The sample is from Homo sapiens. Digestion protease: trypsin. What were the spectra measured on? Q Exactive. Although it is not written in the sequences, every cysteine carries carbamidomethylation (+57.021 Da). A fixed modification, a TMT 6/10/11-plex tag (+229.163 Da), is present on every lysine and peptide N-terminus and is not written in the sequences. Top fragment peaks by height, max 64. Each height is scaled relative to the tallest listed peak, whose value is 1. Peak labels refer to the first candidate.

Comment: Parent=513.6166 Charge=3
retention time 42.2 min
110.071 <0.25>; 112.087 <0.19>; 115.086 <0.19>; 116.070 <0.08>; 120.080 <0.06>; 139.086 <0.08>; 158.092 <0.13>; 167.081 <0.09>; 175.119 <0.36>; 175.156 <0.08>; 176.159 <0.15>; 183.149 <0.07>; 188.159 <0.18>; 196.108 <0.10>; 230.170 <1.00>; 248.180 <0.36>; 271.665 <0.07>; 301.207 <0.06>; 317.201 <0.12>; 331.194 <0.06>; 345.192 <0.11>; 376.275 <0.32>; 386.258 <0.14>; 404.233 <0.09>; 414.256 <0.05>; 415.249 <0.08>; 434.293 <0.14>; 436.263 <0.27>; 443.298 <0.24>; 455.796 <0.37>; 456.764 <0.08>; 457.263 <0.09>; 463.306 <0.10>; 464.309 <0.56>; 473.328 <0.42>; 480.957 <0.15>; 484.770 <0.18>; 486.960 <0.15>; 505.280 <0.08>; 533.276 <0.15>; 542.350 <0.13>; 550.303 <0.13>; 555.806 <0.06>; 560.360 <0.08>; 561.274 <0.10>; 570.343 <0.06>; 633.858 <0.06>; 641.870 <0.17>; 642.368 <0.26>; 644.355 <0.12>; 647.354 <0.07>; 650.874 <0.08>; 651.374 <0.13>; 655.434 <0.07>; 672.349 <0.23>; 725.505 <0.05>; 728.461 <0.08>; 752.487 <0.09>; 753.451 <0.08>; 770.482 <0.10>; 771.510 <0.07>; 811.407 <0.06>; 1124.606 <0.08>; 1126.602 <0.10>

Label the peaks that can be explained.
y1 (376.28); y2 (473.33); b1 (317.20); b2 (404.23); b3 (533.28); b4(2+) (345.19); y3-H3PO4 (542.35); y4-H3PO4 (655.43); y5-H3PO4 (752.49); b4-NH3 (672.35); b7-H3PO4(2+) (484.77); a3 (505.28); parent-H3PO4(3+) (480.96); Imm-R-NH3 (112.09); intact tag (230.17)

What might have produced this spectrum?
SSERPLS(+79.97)PK (0.99)

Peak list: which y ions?
y1 and y2.

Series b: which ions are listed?
b1, b2, b3 and b4.

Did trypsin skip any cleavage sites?
None were missed.

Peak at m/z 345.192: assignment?
The ion b4(2+) accounts for m/z 345.192: the first 4 residues (SSER), charge 2+.